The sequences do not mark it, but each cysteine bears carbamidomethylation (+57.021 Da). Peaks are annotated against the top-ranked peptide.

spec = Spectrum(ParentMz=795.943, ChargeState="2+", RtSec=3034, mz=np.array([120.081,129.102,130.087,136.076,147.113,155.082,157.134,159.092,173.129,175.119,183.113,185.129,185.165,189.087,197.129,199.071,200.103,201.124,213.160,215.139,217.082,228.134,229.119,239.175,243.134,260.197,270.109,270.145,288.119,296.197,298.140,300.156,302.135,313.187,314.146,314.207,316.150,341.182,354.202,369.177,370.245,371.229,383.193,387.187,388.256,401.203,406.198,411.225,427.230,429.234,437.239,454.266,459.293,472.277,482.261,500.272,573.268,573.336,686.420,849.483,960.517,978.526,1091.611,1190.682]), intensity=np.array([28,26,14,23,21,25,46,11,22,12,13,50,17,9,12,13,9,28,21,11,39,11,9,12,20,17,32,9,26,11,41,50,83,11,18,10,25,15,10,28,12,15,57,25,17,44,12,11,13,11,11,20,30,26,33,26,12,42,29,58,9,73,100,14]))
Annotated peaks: 147.113 = y1, 260.197 = y2, 388.256 = y3, 459.293 = y4, 573.336 = y5, 686.420 = y6, 849.483 = y7, 978.526 = y8, 1091.611 = y9, 1190.682 = y10, 185.129 = b2, 300.156 = b3, 401.203 = b4, 500.272 = b5, 129.102 = y1-H2O, 130.087 = y1-NH3, 370.245 = y3-H2O, 371.229 = y3-NH3, 960.517 = y8-H2O, 383.193 = b4-H2O, 482.261 = b5-H2O, 157.134 = a2, 472.277 = a5, 173.129 = internal TV-CO, 183.113 = internal TV-H2O, 185.165 = internal VI-CO, 189.087 = internal DT-CO, 199.071 = internal DT-H2O, 200.103 = internal AQ, 201.124 = internal TV, 213.160 = internal VI, 215.139 = internal IE-CO, 217.082 = internal DT, 228.134 = internal LN, 243.134 = internal IE, 270.109 = internal ADT-H2O, 288.119 = internal ADT, 296.197 = internal TVI-H2O, 298.140 = internal DTV-H2O, 313.187 = internal AQI, 314.146 = internal NAQ, 314.207 = internal TVI, 316.150 = internal DTV, 387.187 = internal ADTV, 406.198 = internal IEY, 427.230 = internal LNAQ, 429.234 = internal DTVI, 136.076 = imm(Y)
Possible peptides: {"LADTVIEYLNAQIK": "near certain, 99%"}
PTMs: none
Calculated monoisotopic mass: 1589.8665 Da
Protein: Uroporphyrinogen decarboxylase (hemE, B6ENB7)
Observed mass: 1589.871 Da
Residues the ladder does not order: L1-A2

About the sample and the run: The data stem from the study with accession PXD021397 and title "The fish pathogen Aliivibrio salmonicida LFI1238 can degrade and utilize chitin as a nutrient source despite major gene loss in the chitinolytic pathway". Source species: Aliivibrio salmonicida LFI1238. enzyme=trypsin. Mass spectrometer Q Exactive, fragmentation HCD.